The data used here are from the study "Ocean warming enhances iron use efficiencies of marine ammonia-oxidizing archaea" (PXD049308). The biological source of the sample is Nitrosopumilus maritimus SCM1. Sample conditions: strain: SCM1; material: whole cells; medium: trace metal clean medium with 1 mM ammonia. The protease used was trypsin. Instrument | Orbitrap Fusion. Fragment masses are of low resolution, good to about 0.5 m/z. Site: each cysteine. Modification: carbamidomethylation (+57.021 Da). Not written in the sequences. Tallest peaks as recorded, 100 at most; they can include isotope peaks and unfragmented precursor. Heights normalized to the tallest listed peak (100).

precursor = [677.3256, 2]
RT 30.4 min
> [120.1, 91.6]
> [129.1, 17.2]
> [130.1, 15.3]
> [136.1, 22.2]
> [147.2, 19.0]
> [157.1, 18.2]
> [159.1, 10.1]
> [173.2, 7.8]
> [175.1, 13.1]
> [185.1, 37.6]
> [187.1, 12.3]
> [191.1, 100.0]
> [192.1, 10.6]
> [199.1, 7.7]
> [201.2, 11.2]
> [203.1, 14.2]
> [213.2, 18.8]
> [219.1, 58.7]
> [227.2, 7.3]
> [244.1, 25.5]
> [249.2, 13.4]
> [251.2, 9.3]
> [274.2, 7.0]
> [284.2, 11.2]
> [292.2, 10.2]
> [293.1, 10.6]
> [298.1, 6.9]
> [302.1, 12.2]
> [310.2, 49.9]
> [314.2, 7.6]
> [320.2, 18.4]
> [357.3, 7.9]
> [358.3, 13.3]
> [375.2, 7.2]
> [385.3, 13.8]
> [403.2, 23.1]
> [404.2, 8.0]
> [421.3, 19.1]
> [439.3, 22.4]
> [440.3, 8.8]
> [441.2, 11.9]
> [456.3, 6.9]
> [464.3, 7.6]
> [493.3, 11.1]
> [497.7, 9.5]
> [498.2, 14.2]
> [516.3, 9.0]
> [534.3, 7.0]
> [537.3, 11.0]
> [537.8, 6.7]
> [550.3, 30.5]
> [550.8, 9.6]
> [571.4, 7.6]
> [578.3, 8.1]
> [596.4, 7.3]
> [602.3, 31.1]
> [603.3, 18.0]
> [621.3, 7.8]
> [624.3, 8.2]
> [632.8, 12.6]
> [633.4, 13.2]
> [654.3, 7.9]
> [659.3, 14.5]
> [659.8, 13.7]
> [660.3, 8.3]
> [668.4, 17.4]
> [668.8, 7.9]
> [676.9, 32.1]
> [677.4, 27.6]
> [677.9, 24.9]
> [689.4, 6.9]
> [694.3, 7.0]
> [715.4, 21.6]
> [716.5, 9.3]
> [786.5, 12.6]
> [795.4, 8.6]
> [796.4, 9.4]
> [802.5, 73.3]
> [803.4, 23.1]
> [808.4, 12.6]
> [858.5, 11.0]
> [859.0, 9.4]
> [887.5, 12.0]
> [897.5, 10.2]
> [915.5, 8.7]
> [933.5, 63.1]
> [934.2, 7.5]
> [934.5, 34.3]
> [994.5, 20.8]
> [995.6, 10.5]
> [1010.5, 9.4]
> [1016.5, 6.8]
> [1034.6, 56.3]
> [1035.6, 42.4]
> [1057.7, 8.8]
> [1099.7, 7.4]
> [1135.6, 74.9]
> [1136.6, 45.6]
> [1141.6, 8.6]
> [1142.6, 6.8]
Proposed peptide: AFTTMSLYEYK (prob. 0.99)
PTMs: none
Formula: C63H92N12O19S
Monoisotopic mass: 1352.6322 Da
Intensity explained: 55%
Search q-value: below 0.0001
From protein: Nucleotidyl transferase (Nmar_0541, A9A224)
Location: 128-138
Species: Nitrosopumilus maritimus
Residues the ladder does not order: A1-F2
Annotated peaks:
* 120.1 = imm. F
* 129.1 = y(1)-H2O+
* 136.1 = imm. Y
* 147.2 = y(1)+
* 191.1 = a(2)+
* 201.2 = b(2)-H2O+
* 219.1 = b(2)+
* 292.2 = a(3)+ or y(2)-H2O+
* 302.1 = b(3)-H2O+
* 310.2 = y(2)+
* 320.2 = b(3)+
* 358.3 = y(5)++
* 403.2 = b(4)-H2O+
* 404.2 = b(4)-H2O+ iso1
* 421.3 = b(4)+
* 439.3 = y(3)+
* 440.3 = y(3)+ iso1
* 534.3 = b(5)-H2O+
* 602.3 = y(4)+
* 621.3 = b(6)-H2O+
* 668.4 = precursor-H2O++
* 715.4 = y(5)+
* 716.5 = y(5)+ iso1
* 802.5 = y(6)+
* 803.4 = y(6)+ iso1
* 887.5 = a(8)+
* 897.5 = b(8)-H2O+
* 915.5 = b(8)+
* 933.5 = y(7)+
* 1034.6 = y(8)+
* 1035.6 = y(8)+ iso1
* 1135.6 = y(9)+
* 1136.6 = y(9)+ iso1